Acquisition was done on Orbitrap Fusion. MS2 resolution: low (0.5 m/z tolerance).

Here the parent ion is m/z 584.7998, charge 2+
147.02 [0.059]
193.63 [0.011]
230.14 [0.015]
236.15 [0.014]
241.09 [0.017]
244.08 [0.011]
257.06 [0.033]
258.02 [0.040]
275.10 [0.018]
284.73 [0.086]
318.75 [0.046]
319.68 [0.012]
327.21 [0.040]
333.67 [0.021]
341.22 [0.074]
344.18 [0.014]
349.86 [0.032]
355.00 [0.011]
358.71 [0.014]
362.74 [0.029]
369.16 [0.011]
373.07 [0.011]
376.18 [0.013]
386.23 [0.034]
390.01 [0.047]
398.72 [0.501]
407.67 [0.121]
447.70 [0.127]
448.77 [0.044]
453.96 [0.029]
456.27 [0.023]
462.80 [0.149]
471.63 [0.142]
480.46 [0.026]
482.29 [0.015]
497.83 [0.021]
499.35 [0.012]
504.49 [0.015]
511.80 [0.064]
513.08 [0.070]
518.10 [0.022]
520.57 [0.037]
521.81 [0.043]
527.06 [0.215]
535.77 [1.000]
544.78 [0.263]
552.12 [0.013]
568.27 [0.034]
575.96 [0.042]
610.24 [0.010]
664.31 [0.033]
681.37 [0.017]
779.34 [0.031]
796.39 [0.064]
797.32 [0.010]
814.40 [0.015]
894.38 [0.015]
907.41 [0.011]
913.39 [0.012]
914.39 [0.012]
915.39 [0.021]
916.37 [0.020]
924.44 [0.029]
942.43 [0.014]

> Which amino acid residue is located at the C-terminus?
Q, that is, glutamine.

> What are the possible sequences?
(tmt)-RIS(ph)LDQQ (confident)

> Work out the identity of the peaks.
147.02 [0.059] y(1)
193.63 [0.011] n/a
230.14 [0.015] n/a
236.15 [0.014] n/a
241.09 [0.017] n/a
244.08 [0.011] n/a
257.06 [0.033] y(2)-H2O
258.02 [0.040] y(2)-NH3
275.10 [0.018] n/a
284.73 [0.086] n/a
318.75 [0.046] n/a
319.68 [0.012] n/a
327.21 [0.040] n/a
333.67 [0.021] n/a
341.22 [0.074] b(4)-H3PO4++
344.18 [0.014] n/a
349.86 [0.032] n/a
355.00 [0.011] n/a
358.71 [0.014] n/a
362.74 [0.029] n/a
369.16 [0.011] n/a
373.07 [0.011] n/a
376.18 [0.013] n/a
386.23 [0.034] b(1)
390.01 [0.047] y(3)
398.72 [0.501] b(5)-H3PO4++
407.67 [0.121] n/a
447.70 [0.127] b(5)++
448.77 [0.044] n/a
453.96 [0.029] n/a
456.27 [0.023] n/a
462.80 [0.149] b(6)-H3PO4++
471.63 [0.142] n/a
480.46 [0.026] n/a
482.29 [0.015] n/a
497.83 [0.021] n/a
499.35 [0.012] n/a
504.49 [0.015] n/a
511.80 [0.064] n/a
513.08 [0.070] n/a
518.10 [0.022] n/a
520.57 [0.037] n/a
521.81 [0.043] n/a
527.06 [0.215] n/a
535.77 [1.000] p-H3PO4++
544.78 [0.263] n/a
552.12 [0.013] n/a
568.27 [0.034] b(3)-H3PO4
575.96 [0.042] p-H2O++
610.24 [0.010] n/a
664.31 [0.033] n/a
681.37 [0.017] b(4)-H3PO4
779.34 [0.031] b(4)
796.39 [0.064] b(5)-H3PO4
797.32 [0.010] b(5)-H3PO4 iso1
814.40 [0.015] n/a
894.38 [0.015] n/a
907.41 [0.011] n/a
913.39 [0.012] n/a
914.39 [0.012] n/a
915.39 [0.021] n/a
916.37 [0.020] n/a
924.44 [0.029] b(6)-H3PO4
942.43 [0.014] n/a

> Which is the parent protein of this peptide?
RING finger and CHY zinc finger domain-containing protein 1 (RCHY1, Q96PM5), residues 255 to 261.

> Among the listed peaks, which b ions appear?
b1, b4 and b5.

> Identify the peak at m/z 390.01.
mz=390.01; ion=y(3); description=the last 3 residues (DQQ), charge 1+

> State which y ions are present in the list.
y1 and y3.